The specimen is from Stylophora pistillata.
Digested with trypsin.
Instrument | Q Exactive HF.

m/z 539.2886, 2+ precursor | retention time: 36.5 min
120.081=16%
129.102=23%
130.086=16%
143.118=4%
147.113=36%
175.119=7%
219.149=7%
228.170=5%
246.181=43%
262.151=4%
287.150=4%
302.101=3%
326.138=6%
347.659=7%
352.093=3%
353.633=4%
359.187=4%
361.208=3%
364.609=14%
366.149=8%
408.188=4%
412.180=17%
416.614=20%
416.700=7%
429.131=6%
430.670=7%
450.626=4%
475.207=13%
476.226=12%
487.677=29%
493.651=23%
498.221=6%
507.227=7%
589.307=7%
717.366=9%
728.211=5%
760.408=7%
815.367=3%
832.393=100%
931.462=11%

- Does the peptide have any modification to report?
  No modification to report.

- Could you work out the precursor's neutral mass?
  1076.563 Da, found by subtracting 1.00728 from the m/z and multiplying the difference by 2.

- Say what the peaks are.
  b(7)+ at 832.393 | y(2)+ at 246.181 | y(1)+ at 147.113 | y(1)-H2O+ at 129.102 | y(1)-NH3+ at 130.086 | immonium F at 120.081 | b(4)+ at 476.226 | b(8)+ at 931.462 | b(6)+ at 717.366 | b(5)+ at 589.307 | b(7)++ at 416.700 | y(2)-H2O+ at 228.170 | b(2)-NH3+ at 287.150 | b(7)-NH3++ at 408.188 | b(6)++ at 359.187 | y(3)+ at 361.208 | b(7)-NH3+ at 815.367

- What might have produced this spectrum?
  FRGDLQDVK
Estimated probability: 0.98
Also possible: n/a

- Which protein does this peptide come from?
  Kielin-like protein (M1RYL7), residues 131 to 139 (not unique: other genes encoding it, 1).